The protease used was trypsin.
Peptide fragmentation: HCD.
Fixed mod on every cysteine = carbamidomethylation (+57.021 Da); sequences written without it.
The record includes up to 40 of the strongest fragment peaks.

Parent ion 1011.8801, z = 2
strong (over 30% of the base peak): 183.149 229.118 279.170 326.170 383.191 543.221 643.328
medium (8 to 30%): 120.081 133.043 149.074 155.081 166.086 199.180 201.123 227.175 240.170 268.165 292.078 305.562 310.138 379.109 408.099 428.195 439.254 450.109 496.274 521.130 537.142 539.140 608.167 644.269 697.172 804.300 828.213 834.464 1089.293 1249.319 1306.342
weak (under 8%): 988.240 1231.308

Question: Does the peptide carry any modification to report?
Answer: The answer is no.

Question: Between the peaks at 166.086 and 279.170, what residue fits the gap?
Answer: With a residue mass of 113.084, leucine or isoleucine (L/I) matches the gap of 113.084.

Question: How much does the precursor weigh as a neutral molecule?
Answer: 2021.746 Da. Working: subtract the proton mass 1.00728 from the m/z, then multiply by 2.

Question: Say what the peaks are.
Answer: {"120.081": "imm F", "133.043": "imm C(cam)", "166.086": "y1", "268.165": "int. GPI", "279.170": "y2", "292.078": "b2", "326.170": "int. PID", "379.109": "b3", "383.191": "int. GPID", "408.099": "int. CSC", "428.195": "int. CGPI", "439.254": "int. PIDI", "450.109": "int. CCE", "521.130": "b4-H2O", "537.142": "int. SCCE", "539.140": "b4", "828.213": "b6", "988.240": "b7", "1089.293": "b8", "1231.308": "b9-H2O", "1249.319": "b9", "1306.342": "b10"}

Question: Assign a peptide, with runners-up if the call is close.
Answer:
1. MCSCCECTCGPIDILF (0.99)

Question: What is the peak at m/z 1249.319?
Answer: What appears at m/z 1249.319 is b9, namely the first 9 residues (MCSCCECTC), charge 1+.

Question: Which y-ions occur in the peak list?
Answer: y1 and y2.